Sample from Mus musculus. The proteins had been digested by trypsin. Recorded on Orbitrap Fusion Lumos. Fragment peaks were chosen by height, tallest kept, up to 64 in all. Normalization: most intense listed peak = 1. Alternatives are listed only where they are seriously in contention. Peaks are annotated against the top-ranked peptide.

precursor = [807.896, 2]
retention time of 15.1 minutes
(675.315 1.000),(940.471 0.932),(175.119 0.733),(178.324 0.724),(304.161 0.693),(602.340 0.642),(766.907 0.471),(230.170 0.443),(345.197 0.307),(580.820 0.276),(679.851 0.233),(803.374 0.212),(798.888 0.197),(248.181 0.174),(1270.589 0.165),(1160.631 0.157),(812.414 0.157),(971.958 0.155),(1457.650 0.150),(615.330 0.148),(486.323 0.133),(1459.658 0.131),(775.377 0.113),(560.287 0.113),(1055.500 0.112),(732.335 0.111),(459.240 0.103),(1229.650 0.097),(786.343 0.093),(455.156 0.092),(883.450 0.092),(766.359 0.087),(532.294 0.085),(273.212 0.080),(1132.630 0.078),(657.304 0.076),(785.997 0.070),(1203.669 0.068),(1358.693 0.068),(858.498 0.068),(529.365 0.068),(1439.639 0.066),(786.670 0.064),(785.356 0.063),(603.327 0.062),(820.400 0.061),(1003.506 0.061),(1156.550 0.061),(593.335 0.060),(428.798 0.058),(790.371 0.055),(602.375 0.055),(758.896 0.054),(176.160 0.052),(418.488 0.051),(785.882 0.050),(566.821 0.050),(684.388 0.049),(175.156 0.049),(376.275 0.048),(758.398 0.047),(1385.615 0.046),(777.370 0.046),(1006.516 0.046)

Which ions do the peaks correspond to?
175.119 (y1), 304.161 (y2), 455.156 (y3), 812.414 (y4), 883.450 (y5), 940.471 (y6), 1055.500 (y7), 1156.550 (y8), 1270.589 (y9), 345.197 (b1), 459.240 (b2), 560.287 (b3), 675.315 (b4), 732.335 (b5), 803.374 (b6), 1160.631 (b7), 580.820 (b7^2), 657.304 (b4-H2O), 785.356 (b6-H2O), 786.343 (b6-NH3), 532.294 (a3), 775.377 (a6), 1132.630 (a7), 798.888 (precursor-H2O^2), 486.323 (internal GAK(+229.16)), 230.170 (cleaved tag)

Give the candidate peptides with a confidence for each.
(+229.16)-DNTDGAK(+229.16)C(+47.98)ER
Chance of being right: 0.90